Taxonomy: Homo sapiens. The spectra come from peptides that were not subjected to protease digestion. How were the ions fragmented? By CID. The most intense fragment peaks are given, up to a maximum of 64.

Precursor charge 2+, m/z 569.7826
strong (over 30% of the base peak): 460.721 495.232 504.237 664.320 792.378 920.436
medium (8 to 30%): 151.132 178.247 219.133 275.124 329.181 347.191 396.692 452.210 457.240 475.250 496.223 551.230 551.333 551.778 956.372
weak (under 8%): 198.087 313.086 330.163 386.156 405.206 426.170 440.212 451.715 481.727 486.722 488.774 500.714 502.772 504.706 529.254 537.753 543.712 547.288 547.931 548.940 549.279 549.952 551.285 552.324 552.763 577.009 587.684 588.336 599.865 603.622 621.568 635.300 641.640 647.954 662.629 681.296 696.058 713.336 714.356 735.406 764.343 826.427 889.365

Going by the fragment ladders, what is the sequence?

Precursor m/z = 569.7826, charge = 2+, neutral mass = 1137.551 Da.

In the y series, reading runs from the C-terminus and begins at water plus a proton (19.018):
y2 219.133: +200.115 = a gap that fits L/I + S, or T + V (order open)
y3 347.191: +128.058 = Q
y4 475.250: +128.059 = Q
y5 588.336: +113.086 = L/I
y6 735.406: +147.070 = F
Mass difference, last y ion to MH+: 403.15 = a gap, not read here

b ladder from the N-terminus, baseline proton = 1.007:
b2 275.124: +274.117 = maybe H + H
b4 551.230: +276.106 = a gap that fits E + F (order open)
b5 664.320: +113.090 = L/I
b6 792.378: +128.058 = Q
b7 920.436: +128.058 = Q
MH+ less water exceeds the last b ion by 200.11, corresponding to a gap that fits L/I + S, or T + V (order open)

From b 275.124, y 735.406 and the neutral mass: 129.04 = E

The steps fix [274.117]EFLQQ[200.115], where a mass stands for residues that they leave open. L = Leu or Ile.

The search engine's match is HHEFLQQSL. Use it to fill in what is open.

Gap 274.117 -> HH (274.118)
Gap 200.115 -> SL (200.116)
Peptide mass: 1137.557 Da (calculated).

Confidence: very likely
Ion assignments: y2 at 219.133; y3 at 347.191; y4 at 475.250; y5 at 588.336; y6 at 735.406; b2 at 275.124; b4 at 551.230; b5 at 664.320; b6 at 792.378; b6(2+) at 396.692; b7 at 920.436; b7(2+) at 460.721; b8(2+) at 504.237; y3-18 at 329.181; y3-17 at 330.163; y4-18 at 457.240; b3-18 at 386.156; b7-18(2+) at 451.715; b7-17(2+) at 452.210; b8-18(2+) at 495.232